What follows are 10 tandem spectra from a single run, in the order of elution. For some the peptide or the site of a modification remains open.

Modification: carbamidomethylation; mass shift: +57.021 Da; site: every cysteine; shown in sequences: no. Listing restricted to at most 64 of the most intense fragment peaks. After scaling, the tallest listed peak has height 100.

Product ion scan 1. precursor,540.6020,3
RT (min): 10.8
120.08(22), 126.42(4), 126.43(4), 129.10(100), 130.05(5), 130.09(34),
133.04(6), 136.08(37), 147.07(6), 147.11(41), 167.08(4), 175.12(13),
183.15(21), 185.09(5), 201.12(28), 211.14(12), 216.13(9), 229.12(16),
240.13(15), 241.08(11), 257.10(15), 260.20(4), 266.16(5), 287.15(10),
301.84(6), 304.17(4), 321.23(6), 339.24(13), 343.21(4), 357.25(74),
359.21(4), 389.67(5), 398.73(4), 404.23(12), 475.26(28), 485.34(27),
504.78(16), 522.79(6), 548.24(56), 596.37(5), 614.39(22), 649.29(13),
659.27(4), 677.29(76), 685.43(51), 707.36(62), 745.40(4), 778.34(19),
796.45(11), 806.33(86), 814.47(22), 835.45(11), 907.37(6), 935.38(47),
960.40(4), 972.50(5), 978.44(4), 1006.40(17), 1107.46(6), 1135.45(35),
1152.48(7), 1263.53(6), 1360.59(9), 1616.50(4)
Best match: FREDEEEAEKPIK, 99%
PTMs: none | Calculated mass: 1618.7839 Da | Matched intensity: 70%
Matched peaks:
y1	147.11
y2	260.20
y3	357.25
y4	485.34
y5	614.39
y6	685.43
y6^2	343.21
y7	814.47
b2	304.17
b4	548.24
b5	677.29
b6	806.33
b7	935.38
b8	1006.40
b9	1135.45
b10	1263.53
b11	1360.59
y1-18	129.10
y1-17	130.09
y3-18	339.24
y5-18	596.37
y7-18	796.45
y7-18^2	398.73
b2-17	287.15
b5-18	659.27
a5	649.29
a6	778.34
a9	1107.46
PI-28 internal	183.15
PI internal	211.14
imm F	120.08

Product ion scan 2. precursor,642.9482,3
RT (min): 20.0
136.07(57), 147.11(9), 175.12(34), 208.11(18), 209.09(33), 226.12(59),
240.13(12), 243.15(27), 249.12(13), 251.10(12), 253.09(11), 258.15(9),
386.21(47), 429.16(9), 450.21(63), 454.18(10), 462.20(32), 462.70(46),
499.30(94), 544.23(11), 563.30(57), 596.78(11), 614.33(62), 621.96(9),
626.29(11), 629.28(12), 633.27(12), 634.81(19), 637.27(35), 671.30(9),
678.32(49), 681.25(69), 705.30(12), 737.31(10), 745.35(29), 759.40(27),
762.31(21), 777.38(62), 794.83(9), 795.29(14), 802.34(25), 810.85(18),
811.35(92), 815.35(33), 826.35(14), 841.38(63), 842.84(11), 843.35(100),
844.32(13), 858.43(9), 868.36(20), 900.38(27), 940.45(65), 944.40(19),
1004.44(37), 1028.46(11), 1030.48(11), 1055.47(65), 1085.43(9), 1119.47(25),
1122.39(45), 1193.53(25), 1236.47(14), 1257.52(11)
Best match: KNPDSEHDYYDIGAM[Oxidation]R, 99%
PTMs: oxidation on M15 | Calculated mass: 1925.8214 Da | Matched intensity: 52%
Matched peaks:
y1	175.12
y4	450.21
y5	563.30
y6	678.32
y7	841.38
y8	1004.44
y9	1119.47
y14^2	842.84
b2	243.15
b6	671.30
b8^2	462.20
y4-64	386.21
y5-64	499.30
y7-64	777.38
y8-64	940.45
y9-64	1055.47
y14-64^2	810.85
b2-17	226.12
b14-17^2	794.83
prec-17^3	637.27
PDSE internal	429.16
PDSEHD internal	681.25
imm Y	136.07

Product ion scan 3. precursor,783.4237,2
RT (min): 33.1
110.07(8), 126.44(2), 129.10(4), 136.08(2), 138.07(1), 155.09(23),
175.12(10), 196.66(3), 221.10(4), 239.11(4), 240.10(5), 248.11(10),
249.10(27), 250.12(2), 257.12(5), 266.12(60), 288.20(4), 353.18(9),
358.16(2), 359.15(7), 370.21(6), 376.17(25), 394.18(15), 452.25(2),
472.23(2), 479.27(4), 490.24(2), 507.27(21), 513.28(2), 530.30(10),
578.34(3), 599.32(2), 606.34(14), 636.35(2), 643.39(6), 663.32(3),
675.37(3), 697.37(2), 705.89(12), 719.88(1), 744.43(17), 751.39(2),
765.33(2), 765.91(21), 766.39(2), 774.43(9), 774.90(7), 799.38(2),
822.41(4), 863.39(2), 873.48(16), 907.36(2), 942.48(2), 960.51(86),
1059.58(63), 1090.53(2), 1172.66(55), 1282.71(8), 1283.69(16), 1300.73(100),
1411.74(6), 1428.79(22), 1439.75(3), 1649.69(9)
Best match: HQQLVSETINQIR, 99%
PTMs: none | Calculated mass: 1564.8322 Da | Matched intensity: 83%
Matched peaks:
y1	175.12
y2	288.20
y4	530.30
y5	643.39
y6	744.43
y7	873.48
y8	960.51
y9	1059.58
y10	1172.66
y11	1300.73
y12	1428.79
b2	266.12
b3	394.18
b4	507.27
b5	606.34
b7	822.41
y4-17	513.28
y8-18	942.48
y11-18	1282.71
y11-17	1283.69
y12-17	1411.74
y12-18^2	705.89
b2-18	248.11
b2-17	249.10
b3-18	376.17
b4-17	490.24
a4	479.27
a5	578.34
prec-18^2	774.43
prec-17^2	774.90
QQ internal	257.12
QQL internal	370.21

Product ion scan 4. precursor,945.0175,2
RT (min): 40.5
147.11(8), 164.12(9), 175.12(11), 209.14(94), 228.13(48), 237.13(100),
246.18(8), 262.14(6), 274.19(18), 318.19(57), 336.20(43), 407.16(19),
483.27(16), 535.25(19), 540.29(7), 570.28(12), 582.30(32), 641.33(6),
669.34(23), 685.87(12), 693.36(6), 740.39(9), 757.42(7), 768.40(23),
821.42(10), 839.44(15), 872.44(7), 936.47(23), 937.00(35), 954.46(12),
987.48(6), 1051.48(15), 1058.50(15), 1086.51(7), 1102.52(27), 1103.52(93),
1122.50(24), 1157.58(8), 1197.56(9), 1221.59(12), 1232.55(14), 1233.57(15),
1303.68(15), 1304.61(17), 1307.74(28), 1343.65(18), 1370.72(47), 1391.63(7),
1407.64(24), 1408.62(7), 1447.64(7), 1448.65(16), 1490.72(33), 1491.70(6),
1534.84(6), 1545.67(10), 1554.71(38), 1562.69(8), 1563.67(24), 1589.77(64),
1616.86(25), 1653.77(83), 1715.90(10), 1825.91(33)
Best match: RAQPEPPVVAASVPSEVR, 60%
Matched peaks:
y1	175.12
y2	274.19
y13	1307.74
b5	582.30
y5-17	570.28
y17-17	1715.90
Probable second peptide in the scan: HVVFGEVADDQSM[Oxidation]NVVK (2+, m/z 945.45): y1 147.11, b2 237.13, y2 246.18, b3 336.20, b4 483.27, b5 540.29, b6 669.34, y6 693.36, b7 768.40, y7 821.42, b8 839.44, b9 954.46, y9 1051.48, b11 1197.56, y13 1407.64, b14 1545.67, y14 1554.71, y15 1653.77

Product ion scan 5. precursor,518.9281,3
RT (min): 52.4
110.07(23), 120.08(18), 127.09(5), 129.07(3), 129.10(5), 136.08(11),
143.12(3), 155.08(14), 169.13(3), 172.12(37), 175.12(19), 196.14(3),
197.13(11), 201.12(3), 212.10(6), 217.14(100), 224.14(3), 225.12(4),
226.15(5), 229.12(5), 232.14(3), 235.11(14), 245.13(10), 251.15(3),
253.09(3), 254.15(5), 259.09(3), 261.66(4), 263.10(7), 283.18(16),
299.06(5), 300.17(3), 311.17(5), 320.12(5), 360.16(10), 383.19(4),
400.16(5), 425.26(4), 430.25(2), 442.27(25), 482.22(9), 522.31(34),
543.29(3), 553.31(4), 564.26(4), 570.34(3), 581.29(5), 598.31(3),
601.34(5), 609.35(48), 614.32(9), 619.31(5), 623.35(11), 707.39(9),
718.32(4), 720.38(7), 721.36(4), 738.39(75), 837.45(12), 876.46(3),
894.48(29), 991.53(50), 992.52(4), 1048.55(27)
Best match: MIDFGPGVESPLHR, 99%
PTMs: none | Calculated mass: 1553.7660 Da | Matched intensity: 72%
Matched peaks:
y1	175.12
y3	425.26
y4	522.31
y4^2	261.66
y5	609.35
y6	738.39
y7	837.45
y8	894.48
y9	991.53
y10	1048.55
y11^2	598.31
b2	245.13
b3	360.16
b5	564.26
b7	718.32
y6-18	720.38
y6-17	721.36
y8-18	876.46
a2	217.14
GP-28 internal	127.09
GP internal	155.08
ID-28 internal	201.12
GPG internal	212.10
ID internal	229.12
DF-28 internal	235.11
LH internal	251.15
PGV internal	254.15
DF internal	263.10
GPGV internal	311.17
DFG internal	320.12
PGVE internal	383.19
imm H	110.07
imm F	120.08

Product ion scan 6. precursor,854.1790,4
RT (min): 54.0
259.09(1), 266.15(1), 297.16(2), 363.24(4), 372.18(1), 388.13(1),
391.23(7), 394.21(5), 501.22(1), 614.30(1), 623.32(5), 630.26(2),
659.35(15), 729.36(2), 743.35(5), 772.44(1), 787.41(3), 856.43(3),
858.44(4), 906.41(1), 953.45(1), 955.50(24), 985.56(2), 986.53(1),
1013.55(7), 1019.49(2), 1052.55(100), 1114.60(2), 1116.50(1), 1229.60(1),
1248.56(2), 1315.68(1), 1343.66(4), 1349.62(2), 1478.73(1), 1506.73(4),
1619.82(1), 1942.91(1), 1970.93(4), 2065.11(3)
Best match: IIEEEELYNDTPSGPRQPPPVPPAQPNSSVR, 90%
PTMs: none | Calculated mass: 3412.6899 Da | Matched intensity: 82%
Matched peaks:
y6	659.35
y7	787.41
y7^2	394.21
y8	858.44
y9	955.50
y10	1052.55
y20	2065.11
b5	614.30
b6	743.35
b7	856.43
b8	1019.49
b10	1248.56
b11	1349.62
b9-17	1116.50
EE internal	259.09
PPA internal	266.15
PAQ internal	297.16
IEE internal	372.18
EEE internal	388.13
PPPV internal	391.23
IEEE internal	501.22
PSGPRQ internal	623.32

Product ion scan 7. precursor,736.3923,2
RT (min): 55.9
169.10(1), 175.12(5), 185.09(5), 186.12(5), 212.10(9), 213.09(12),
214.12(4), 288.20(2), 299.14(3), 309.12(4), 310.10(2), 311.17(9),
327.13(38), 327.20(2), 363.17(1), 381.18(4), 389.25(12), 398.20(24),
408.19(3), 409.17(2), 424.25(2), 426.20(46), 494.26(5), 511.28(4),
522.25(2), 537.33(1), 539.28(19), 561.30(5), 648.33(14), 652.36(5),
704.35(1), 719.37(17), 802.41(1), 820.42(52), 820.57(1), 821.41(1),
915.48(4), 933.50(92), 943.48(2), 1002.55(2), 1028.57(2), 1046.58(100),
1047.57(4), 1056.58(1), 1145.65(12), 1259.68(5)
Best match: DPNVIITASGDTLR, 99%
PTMs: none | Calculated mass: 1470.7678 Da | Matched intensity: 94%
Matched peaks:
y1	175.12
y2	288.20
y3	389.25
y5	561.30
y6	648.33
y7	719.37
y8	820.42
y9	933.50
y10	1046.58
y11	1145.65
b2	213.09
b3	327.13
b4	426.20
b5	539.28
b6	652.36
y8-18	802.41
y9-18	915.48
y10-18	1028.57
b3-18	309.12
b3-17	310.10
b4-18	408.19
b4-17	409.17
b5-17	522.25
a2	185.09
a3	299.14
a4	398.20
a5	511.28
NV-28 internal	186.12
PN internal	212.10
NV internal	214.12
PNV internal	311.17
NVI internal	327.20
PNVI internal	424.25

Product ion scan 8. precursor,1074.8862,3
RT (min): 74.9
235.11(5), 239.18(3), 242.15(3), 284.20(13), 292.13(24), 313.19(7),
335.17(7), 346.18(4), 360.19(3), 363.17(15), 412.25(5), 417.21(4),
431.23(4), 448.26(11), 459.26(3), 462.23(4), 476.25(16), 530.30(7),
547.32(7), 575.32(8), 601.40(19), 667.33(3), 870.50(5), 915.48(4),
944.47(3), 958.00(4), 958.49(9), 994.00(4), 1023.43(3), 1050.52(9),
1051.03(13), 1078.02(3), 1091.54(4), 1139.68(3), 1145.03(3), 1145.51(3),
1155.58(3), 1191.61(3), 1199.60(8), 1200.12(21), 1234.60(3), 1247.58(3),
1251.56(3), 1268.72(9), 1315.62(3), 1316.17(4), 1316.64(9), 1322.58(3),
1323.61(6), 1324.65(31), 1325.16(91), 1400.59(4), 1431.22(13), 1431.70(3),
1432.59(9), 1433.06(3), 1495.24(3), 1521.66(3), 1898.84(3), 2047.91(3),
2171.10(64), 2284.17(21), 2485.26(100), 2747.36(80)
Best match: AYGALVYSNLANASTTQNDEIRPGDIISIR, 99%
PTMs: none | Calculated mass: 3221.6317 Da | Matched intensity: 74%
Matched peaks:
y5	601.40
y8	870.50
y10	1139.68
y11	1268.72
y17^2	958.00
y19^2	1050.52
y20	2171.10
y21	2284.17
y22^2	1199.60
y23	2485.26
y24^2	1324.65
y25	2747.36
b2	235.11
b3	292.13
b4	363.17
b5	476.25
b6	575.32
y24-17^2	1316.17
a4	335.17
a5	448.26
a6	547.32
GAL internal	242.15
ALV internal	284.20
y24^2 M+1	1325.16

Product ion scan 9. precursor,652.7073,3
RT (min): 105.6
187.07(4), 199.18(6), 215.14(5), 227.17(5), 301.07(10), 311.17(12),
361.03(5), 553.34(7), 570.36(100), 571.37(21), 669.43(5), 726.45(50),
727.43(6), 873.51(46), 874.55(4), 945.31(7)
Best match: LLTLEEVGEVFGVPVNLK, 90%
PTMs: none | Calculated mass: 1955.0979 Da | Matched intensity: 44%
Matched peaks:
y6	669.43
y7	726.45
y8	873.51
b2	227.17
a2	199.18
LT internal	215.14
PVN internal	311.17

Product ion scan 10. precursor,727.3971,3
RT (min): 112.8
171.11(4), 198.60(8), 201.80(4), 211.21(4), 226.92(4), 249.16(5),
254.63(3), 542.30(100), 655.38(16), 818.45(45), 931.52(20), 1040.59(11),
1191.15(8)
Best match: GLVEGIFEQYLLYLPAQAR, 90%
PTMs: none | Calculated mass: 2179.1677 Da | Matched intensity: 80%
Matched peaks:
y5	542.30
y6	655.38
y7	818.45
y8	931.52
b2	171.11

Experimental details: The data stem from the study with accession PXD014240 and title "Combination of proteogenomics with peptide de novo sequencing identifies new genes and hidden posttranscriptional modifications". Sampled organism(s): Sordaria macrospora. Proteins were digested with trypsin.